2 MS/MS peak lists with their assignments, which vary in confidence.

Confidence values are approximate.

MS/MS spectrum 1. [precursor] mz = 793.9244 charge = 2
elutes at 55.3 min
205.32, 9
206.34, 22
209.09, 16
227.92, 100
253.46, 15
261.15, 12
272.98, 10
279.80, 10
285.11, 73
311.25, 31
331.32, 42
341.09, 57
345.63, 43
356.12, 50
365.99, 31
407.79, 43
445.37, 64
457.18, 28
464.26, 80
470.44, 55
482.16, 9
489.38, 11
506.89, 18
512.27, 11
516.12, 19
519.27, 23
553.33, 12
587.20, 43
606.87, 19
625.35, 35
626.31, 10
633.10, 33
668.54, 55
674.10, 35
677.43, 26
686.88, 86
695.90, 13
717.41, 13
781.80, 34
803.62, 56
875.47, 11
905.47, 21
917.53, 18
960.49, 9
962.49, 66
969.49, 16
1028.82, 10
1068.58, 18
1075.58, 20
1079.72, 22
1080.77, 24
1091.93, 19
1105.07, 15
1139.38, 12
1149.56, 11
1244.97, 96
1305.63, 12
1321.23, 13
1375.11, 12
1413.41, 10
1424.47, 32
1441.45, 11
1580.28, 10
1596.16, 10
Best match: VDPSLIGGMVVSIGDK
Match probability: 90%
Modifications: none
Matched intensity: 17%
Bonds covered: 7 of 15
Protein: Oligomycin sensitivity conferral protein (733114, Q1HPX3)
Marked peaks: b5 = 512.27 | y5 = 519.27 | b6 = 625.35 | y14^2 = 686.88 | y7 = 717.41 | y9 = 905.47 | y10 = 962.49 | b10 = 969.49 | b11 = 1068.58 | y11 = 1075.58

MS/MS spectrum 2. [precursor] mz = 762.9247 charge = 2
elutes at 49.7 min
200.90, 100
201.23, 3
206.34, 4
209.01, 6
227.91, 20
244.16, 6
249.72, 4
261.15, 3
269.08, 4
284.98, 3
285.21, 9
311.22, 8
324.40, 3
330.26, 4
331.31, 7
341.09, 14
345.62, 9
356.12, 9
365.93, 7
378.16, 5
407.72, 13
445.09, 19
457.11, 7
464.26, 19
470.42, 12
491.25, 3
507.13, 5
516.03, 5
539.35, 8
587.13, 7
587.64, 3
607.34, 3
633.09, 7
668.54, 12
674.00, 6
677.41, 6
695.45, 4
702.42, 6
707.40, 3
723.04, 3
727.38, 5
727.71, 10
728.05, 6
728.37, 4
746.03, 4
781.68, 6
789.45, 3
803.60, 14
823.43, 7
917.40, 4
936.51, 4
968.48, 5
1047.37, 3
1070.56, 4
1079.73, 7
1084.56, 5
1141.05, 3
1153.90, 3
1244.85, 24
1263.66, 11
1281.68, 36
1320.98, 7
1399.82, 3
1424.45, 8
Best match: GVYVVAFSYPVVPK
Match probability: 40%
Other candidates: other 60%
Marked peaks: y2 = 244.16 | y5 = 539.35 | y6 = 702.42 | y7 = 789.45 | b8 = 823.43 | y8 = 936.51 | b9-18 = 968.48 | b12-18 = 1263.66 | b12 = 1281.68

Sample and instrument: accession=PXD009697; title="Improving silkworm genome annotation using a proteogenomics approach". Origin (species): Bombyx mori. Proteogenomic reannotation of the silkworm genome using about 9.8 million mass spectra pooled from earlier proteomics analyses of many silkworm tissues (silk glands, gonads, head, brain, endocrine glands, hemolymph, fat body, embryo) of domestic silkworm and posterior silk gland of wild silkworm. Spectra were searched to find new genes, splice variants and corrected gene models. The proteins underwent trypsin digestion. Instrument = LTQ Orbitrap.